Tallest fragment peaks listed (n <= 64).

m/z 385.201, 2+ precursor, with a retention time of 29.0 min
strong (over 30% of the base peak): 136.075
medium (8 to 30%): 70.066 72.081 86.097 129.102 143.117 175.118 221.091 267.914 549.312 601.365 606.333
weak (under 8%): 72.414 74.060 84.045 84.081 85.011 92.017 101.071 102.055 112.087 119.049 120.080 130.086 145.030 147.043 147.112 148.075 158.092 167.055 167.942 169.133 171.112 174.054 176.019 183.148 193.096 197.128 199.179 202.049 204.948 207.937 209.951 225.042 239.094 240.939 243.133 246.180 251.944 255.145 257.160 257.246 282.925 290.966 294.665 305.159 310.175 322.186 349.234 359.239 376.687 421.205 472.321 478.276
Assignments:
- 175.118: y1 +R
- 322.186: y2 +F
- 478.276: y4 +GV
- 549.312: y5 +A
- 606.333: y6 +G
- 221.091: b2 +YG
- 158.092: y1-NH3
- 305.159: y2-NH3
- 193.096: a2
- 376.687: prec-NH3 2+
- 72.081: imm. V
- 112.087: imm. R-NH3
- 120.080: imm. F
- 136.075: imm. Y
Call: YGAGVFR
Est. probability: 98%
Elemental formula: C36H52N10O9
Backbone bonds with an ion: 5 of 6
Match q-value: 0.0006
Protein: NADH-quinone oxidoreductase subunit B (nuoB, A0A0K2G6K9)
Measured neutral mass: 768.387 Da
Order taken from the database: G4-V5

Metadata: Sample from Nitrospira moscoviensis. Sample conditions: run type: fraction series; strain: M-1; genome: NZ_CP011801.1; material: cells; medium: NOB mineral salts medium with nitrite; setting: membrane bioreactor, steady state; extract: soluble protein fraction, high pH reversed-phase fractionated; fraction: high pH fraction 3. Protein digestion was performed with trypsin. For these measurements the instrument was Q Exactive.